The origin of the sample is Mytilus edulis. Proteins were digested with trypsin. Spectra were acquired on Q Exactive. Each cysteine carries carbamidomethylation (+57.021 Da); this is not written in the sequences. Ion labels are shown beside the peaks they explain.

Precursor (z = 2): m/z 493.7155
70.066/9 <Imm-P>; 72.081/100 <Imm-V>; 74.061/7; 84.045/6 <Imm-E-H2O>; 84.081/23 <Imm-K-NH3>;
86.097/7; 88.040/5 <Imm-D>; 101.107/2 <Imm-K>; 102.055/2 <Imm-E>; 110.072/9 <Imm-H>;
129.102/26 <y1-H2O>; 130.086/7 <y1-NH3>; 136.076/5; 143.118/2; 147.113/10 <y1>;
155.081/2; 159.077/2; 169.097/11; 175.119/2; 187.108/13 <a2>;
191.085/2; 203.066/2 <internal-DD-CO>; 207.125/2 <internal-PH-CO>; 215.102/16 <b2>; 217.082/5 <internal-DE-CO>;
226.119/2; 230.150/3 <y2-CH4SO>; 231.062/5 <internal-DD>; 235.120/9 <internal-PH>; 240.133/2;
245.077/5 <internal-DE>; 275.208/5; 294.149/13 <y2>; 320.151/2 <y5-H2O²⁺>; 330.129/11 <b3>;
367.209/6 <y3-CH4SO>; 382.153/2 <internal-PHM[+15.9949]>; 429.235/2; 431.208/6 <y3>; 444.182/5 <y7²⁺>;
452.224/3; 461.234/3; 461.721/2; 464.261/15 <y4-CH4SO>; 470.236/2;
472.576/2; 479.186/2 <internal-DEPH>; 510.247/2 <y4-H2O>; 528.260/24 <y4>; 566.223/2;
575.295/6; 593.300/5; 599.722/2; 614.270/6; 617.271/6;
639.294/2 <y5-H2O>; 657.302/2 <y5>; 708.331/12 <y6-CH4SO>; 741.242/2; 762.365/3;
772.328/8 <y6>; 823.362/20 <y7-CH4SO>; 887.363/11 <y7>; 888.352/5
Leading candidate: VDDEPHM[+15.9949]K
Est. probability: 0.99
Molecular formula: C40H63N11O16S; Explained intensity: 80%; Bonds covered: 7 of 7; Measured neutral mass: 985.416 Da